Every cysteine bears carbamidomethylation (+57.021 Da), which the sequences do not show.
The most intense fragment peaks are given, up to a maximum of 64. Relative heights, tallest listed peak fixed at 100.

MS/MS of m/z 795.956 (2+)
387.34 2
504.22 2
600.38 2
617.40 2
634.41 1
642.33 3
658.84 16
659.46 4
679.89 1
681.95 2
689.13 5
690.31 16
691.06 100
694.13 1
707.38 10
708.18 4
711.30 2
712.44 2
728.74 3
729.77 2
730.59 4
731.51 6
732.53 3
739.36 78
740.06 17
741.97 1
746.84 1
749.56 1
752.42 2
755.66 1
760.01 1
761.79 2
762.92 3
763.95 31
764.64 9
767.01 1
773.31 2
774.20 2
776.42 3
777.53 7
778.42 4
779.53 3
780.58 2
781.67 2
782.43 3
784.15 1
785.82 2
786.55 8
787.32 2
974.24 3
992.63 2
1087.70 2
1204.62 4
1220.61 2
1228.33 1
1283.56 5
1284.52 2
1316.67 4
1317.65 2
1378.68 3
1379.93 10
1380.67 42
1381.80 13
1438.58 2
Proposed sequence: IPPPVIM[Oxidation]VQNVSFK[Label:13C(6)], probability 99%
Modified residues: oxidation on M7 and a heavy SILAC label on K14
Theoretical neutral mass: 1589.8947 Da
Intensity explained: 53%
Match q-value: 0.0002
Source protein: ATP-binding cassette sub-family F member 2 (Abcf2, Q99LE6)
Protein's organism: Mus musculus
Precursor neutral mass: 1589.897 Da
Stretches of unproven order: P4-M7, V8-V11, S12-K14
Annotated peaks:
- y_11, 1283.56
- y_11(2+), 642.33
- y_12, 1380.67
- y_12(2+), 691.06
- y_13(2+), 739.36
- b_7, 764.64
- b_11, 1204.62
- y_11 isotope, 1284.52
- y_12 isotope, 1381.80

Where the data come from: Sample from Mus musculus. Protease used: trypsin. Acquisition was done on LTQ Orbitrap. Fragment tolerance: 0.5 m/z.